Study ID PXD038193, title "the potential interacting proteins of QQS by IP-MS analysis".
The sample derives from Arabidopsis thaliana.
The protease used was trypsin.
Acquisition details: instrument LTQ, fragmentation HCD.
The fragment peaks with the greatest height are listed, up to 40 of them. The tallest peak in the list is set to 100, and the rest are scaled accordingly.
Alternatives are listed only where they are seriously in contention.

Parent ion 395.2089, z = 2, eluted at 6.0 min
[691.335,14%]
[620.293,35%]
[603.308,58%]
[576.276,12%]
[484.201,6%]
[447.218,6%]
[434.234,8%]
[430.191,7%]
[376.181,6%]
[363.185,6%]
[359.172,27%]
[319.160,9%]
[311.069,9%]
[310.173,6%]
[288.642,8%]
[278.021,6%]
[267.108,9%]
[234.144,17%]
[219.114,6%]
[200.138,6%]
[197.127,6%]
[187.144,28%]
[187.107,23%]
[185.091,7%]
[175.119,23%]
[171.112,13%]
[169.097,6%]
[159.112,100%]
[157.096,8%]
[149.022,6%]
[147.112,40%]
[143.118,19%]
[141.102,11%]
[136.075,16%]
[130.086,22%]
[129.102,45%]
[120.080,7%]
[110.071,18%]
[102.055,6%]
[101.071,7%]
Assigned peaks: y1 at 147.112, y3 at 319.160, y4 at 447.218, y6 at 603.308, b2 at 187.107, y1-H2O at 129.102, y1-NH3 at 130.086, y4-NH3 at 430.191, b2-H2O at 169.097, a2 at 159.112, Q immonium at 101.071
Proposed sequence: SVGVQGDK (0.95)
Calculated mass: 788.4028 Da; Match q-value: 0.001; Observed mass: 788.403 Da; Order not fixed by the main ion series: S1-V2, G3-V4, G6-D7